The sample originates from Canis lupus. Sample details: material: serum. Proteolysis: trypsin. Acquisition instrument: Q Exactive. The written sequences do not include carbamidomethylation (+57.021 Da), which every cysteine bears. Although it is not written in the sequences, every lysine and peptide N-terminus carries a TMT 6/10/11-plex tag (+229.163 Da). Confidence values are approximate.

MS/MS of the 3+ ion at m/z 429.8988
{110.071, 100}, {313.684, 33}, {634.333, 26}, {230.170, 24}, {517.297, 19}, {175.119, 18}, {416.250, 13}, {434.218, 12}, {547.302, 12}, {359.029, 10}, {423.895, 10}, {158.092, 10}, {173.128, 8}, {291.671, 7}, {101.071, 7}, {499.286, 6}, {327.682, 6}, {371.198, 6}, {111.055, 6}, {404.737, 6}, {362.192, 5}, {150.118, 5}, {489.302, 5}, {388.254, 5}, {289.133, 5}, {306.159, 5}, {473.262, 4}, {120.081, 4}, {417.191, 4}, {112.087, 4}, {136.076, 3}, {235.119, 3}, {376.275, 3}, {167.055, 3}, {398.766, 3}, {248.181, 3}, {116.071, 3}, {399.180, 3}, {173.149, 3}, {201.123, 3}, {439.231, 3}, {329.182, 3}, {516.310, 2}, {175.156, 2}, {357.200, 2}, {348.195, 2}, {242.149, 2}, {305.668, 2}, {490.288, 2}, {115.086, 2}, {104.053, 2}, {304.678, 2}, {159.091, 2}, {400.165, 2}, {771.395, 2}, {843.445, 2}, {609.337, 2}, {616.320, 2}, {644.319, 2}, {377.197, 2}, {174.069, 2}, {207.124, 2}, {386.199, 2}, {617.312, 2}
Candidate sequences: {"WTHSLQMR": 0.99}
Mass error: -0.8 ppm | Explained intensity: 71% | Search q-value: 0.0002 | From protein: Serpin family A member 3 (SERPINA3, A0A8P0NIS8) | Protein's organism: Canis lupus
Ions assigned:
m/z 101.071: immonium Q
m/z 104.053: immonium M
m/z 110.071: immonium H
m/z 112.087: immonium R-NH3
m/z 158.092: y1-NH3
m/z 159.091: immonium W
m/z 173.128: int SL-CO
m/z 175.119: y1
m/z 201.123: int SL
m/z 230.170: intact tag
m/z 242.149: int LQ
m/z 289.133: y2-NH3
m/z 306.159: y2
m/z 327.682: b3^2
m/z 329.182: int SLQ
m/z 362.192: b4-H2O^2
m/z 371.198: b4^2
m/z 377.197: y6-H2O^2
m/z 386.199: y6^2
m/z 388.254: a1
m/z 416.250: b1
m/z 417.191: y3-NH3
m/z 423.895: precursor-H2O^3
m/z 434.218: y3
m/z 439.231: int THSL
m/z 489.302: a2
m/z 499.286: b2-H2O
m/z 517.297: b2
m/z 547.302: y4
m/z 616.320: y5-H2O
m/z 617.312: y5-NH3
m/z 634.333: y5
m/z 771.395: y6